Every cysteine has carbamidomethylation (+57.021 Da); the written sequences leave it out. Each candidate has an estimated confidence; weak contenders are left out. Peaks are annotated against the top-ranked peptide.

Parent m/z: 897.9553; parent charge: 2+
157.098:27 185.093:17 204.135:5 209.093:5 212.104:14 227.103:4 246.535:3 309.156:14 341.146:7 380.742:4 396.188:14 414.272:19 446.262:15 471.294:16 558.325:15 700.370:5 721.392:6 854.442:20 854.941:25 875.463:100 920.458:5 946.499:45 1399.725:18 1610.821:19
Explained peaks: -
Best match: not identified
Observed mass: 1793.896 Da

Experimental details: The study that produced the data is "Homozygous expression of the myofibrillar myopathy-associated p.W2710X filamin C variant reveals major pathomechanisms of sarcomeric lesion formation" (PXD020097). The origin of the sample is Mus musculus. Conditions of this sample: material: soleus muscle fiber sarcoplasm, laser-microdissected; extract: tryptic digest. Peptides were generated by digestion with trypsin. Acquired on Q Exactive.